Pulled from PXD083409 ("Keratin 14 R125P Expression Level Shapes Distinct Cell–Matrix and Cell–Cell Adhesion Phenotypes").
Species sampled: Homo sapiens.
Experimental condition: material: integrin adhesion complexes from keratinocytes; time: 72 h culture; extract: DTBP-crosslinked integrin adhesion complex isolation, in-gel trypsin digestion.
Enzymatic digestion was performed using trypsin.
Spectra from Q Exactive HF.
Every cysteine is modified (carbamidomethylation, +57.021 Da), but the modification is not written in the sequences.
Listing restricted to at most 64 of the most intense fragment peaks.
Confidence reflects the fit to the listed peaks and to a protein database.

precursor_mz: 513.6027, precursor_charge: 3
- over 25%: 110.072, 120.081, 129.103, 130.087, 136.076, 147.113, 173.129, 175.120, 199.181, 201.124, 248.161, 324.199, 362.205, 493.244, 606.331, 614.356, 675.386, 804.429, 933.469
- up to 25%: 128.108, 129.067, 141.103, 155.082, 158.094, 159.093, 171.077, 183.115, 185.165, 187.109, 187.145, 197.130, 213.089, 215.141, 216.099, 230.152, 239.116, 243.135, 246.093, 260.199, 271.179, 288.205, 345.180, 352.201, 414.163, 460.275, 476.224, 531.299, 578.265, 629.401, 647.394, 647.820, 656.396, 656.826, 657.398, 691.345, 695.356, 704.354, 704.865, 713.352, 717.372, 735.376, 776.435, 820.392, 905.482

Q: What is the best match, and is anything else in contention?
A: LLREYQ[+0.9840]ELMNTK - secure

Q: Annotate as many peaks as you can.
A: 129.10 = y_1-H2O, 130.09 = y_1-NH3, 136.08 = Y immonium, 147.11 = y_1, 199.18 = a_2, 230.15 = y_2-H2O, 248.16 = y_2, 345.18 = y_3-NH3, 362.21 = y_3, 476.22 = y_4-NH3, 493.24 = y_4, 606.33 = y_5, 647.39 = a_5, 675.39 = b_5, 704.35 = y_11-H2O++, 713.35 = y_11++, 735.38 = y_6, 776.44 = a_6, 804.43 = b_6, 905.48 = a_7, 933.47 = b_7

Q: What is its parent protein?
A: Keratin, type II cytoskeletal 5 (KRT5, P13647), residues 449 to 460.

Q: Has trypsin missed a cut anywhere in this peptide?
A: No cut occurred after R3, so the count is 1.